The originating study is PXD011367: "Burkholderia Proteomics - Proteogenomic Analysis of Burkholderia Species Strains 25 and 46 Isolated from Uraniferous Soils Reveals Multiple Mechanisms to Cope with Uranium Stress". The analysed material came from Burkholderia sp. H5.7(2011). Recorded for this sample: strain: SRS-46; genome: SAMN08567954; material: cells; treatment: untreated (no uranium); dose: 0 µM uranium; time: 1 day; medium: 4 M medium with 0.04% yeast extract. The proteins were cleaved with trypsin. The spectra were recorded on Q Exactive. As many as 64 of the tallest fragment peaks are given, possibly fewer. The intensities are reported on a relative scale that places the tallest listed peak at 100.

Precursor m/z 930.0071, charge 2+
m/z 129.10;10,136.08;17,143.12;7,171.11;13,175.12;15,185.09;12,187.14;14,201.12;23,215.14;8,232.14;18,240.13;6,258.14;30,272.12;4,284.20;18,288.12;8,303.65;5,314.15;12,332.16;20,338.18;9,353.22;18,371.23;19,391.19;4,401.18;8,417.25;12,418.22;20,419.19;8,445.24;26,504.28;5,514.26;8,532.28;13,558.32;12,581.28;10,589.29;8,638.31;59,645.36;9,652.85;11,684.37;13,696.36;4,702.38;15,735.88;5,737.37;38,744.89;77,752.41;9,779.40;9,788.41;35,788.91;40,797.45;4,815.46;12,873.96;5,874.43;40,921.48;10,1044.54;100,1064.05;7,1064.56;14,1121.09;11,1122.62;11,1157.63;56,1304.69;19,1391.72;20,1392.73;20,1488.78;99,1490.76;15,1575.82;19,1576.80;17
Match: LGISPSFLIGHVGYWGR [98%]
Modified residues: none | Molecular formula: C89H131N23O21 | Calculated mass: 1857.9890 Da | Error: +5.7 ppm | Bonds covered: 14 of 16 | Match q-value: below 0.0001 | Observed mass: 1858.000 Da | Order taken from the database: L1-G2, I9-G10
Labelled peaks: y1 at 175.12 | y2 at 232.14 | y3 at 418.22 | y4 at 581.28 | y5 at 638.31 | y6 at 737.37 | y7 at 874.43 | y9 at 1044.54 | y10 at 1157.63 | y11 at 1304.69 | y11^2 at 652.85 | y12 at 1391.72 | y12^2 at 696.36 | y13 at 1488.78 | y13^2 at 744.89 | y14 at 1575.82 | y14^2 at 788.41 | b2 at 171.11 | b3 at 284.20 | b4 at 371.23 | b7 at 702.38 | b8 at 815.46 | b11 at 1122.62 | y9-NH3^2 at 514.26 | y13-H2O^2 at 735.88 | y14-H2O^2 at 779.40 | b4-H2O at 353.22 | b7-H2O at 684.37 | b8-H2O at 797.45 | a2 at 143.12 | parent-NH3^2 at 921.48 | int(SP) at 185.09 | int(IS) at 201.12 | int(GIS-H2O) at 240.13 | int(GIS) at 258.14 | int(SPS) at 272.12 | int(PSF-H2O) at 314.15 | int(PSF) at 332.16 | int(SPSF) at 419.19 | int(PSFL) at 445.24 | imm(Y) at 136.08 | y14^2+i at 788.91 | y12+i at 1392.73